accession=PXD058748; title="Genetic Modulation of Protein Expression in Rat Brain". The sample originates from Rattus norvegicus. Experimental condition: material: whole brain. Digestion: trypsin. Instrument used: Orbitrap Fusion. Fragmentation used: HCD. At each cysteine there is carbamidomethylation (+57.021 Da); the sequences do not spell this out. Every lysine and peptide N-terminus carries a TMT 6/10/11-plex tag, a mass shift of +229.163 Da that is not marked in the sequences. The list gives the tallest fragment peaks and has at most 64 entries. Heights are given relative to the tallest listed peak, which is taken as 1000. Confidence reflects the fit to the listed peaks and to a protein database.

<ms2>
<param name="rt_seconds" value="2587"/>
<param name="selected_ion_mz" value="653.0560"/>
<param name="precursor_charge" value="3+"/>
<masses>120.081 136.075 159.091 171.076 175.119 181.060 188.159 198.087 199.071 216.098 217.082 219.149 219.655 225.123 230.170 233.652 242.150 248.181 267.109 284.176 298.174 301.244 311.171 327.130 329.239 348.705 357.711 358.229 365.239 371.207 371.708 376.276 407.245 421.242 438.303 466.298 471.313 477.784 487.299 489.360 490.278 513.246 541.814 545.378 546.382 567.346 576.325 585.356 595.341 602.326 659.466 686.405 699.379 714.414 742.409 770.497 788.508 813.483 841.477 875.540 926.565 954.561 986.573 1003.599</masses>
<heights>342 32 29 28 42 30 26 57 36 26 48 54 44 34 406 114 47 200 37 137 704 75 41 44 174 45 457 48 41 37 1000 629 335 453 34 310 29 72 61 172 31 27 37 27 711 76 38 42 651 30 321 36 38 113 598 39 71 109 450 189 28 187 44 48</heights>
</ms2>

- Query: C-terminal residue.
  K, that is, lysine.

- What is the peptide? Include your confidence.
  * VHEFVLQSELGIK (0.99)

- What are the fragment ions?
  imm. F at 120.081; QS-H2O internal at 198.087; SE-H2O internal at 199.071; QS internal at 216.098; SE internal at 217.082; cleaved tag at 230.170; b2++ at 233.652; LQ internal at 242.150; HE internal at 267.109; b3++ at 298.174; a1+ at 301.244; b1+ at 329.239; b4++ at 371.708; y1+ at 376.276; b5++ at 421.242; a2+ at 438.303; b2+ at 466.298; b6++ at 477.784; y2+ at 489.360; HEFV internal at 513.246; b7++ at 541.814; y3+ at 546.382; a3+ at 567.346; b8-H2O++ at 576.325; b3+ at 595.341; y4+ at 659.466; a4+ at 714.414; b4+ at 742.409; y5-H2O+ at 770.497; y5+ at 788.508; a5+ at 813.483; b5+ at 841.477; y6+ at 875.540; a6+ at 926.565; b6+ at 954.561; y7-NH3+ at 986.573; y7+ at 1003.599

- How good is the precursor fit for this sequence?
  Taking 653.0556 as the calculated m/z, the error equals +0.6 ppm.